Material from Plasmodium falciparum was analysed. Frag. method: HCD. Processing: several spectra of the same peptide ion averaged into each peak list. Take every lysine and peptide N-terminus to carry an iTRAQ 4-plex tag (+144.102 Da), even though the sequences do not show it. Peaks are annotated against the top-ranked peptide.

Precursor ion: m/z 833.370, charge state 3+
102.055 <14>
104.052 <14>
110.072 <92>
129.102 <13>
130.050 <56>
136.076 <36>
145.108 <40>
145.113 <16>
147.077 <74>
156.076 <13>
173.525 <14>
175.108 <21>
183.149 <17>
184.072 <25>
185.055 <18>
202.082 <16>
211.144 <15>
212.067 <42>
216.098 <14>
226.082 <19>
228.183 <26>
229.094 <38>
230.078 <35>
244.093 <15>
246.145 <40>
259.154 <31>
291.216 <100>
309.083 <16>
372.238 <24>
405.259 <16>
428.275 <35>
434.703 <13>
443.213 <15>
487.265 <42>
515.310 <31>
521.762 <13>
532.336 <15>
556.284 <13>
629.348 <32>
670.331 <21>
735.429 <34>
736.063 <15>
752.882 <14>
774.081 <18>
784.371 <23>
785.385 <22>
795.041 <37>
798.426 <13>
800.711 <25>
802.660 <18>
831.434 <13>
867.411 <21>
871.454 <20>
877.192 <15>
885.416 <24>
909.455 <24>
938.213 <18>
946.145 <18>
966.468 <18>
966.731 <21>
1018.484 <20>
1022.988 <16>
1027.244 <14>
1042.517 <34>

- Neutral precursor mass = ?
  2497.088 Da; that is (m/z − 1.00728) times 3.

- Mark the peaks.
  * 104.052 = immonium M
* 110.072 = immonium H
* 145.108 = intact tag
* 259.154 = b1
* 291.216 = y1
* 372.238 = b2
* 428.275 = y2
* 487.265 = b3
* 515.310 = y3
* 521.762 = y8(2+)
* 556.284 = b4-H3PO4
* 629.348 = y4
* 670.331 = b5-H3PO4
* 784.371 = b6-H3PO4
* 785.385 = b6-H3PO4 iso1
* 800.711 = parent-H3PO4(3+)
* 871.454 = y6
* 885.416 = b7-H3PO4
* 1042.517 = y8

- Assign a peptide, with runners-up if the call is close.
  - NIDS[Phospho]NNTMNDLGNNQNSHK | highly likely

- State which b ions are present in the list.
  b1, b2 and b3.